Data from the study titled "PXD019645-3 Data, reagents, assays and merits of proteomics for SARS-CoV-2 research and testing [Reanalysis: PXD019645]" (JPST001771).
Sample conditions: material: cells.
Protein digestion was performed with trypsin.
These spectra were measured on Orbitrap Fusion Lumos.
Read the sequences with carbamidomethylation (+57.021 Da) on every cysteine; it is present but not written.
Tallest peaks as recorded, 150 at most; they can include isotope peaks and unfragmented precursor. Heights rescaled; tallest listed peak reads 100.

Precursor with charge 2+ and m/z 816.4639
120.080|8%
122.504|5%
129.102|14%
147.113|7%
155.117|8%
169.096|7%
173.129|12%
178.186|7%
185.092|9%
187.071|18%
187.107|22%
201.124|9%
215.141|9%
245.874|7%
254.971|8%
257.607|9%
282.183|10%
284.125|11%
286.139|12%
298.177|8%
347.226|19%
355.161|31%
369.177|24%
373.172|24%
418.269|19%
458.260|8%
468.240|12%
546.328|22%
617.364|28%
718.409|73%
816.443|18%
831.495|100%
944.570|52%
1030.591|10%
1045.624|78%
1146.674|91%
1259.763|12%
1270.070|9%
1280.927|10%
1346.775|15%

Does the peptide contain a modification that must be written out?
None.

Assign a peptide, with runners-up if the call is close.
ADVSLTTLLTAQASLK (confidence 0.99)

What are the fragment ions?
831.495 [y8] | 1146.674 [y11] | 1045.624 [y10] | 718.409 [y7] | 944.570 [y9] | 355.161 [b4-H2O] | 617.364 [y6] | 373.172 [b4] | 187.107 [internal VS] | 546.328 [y5] | 347.226 [y3] | 418.269 [y4] | 187.071 [b2] | 1346.775 [y13] | 129.102 [y1-H2O] | 286.139 [b3] | 173.129 [internal SL-CO] | 468.240 [b5-H2O] | 1259.763 [y12] | 201.124 [internal SL] | 215.141 [internal LT] | 147.113 [y1] | 169.096 [internal VS-H2O]

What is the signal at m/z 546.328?
The ion y5 accounts for m/z 546.328: the last 5 residues (QASLK), charge 1+.

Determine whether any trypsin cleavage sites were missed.
No, none.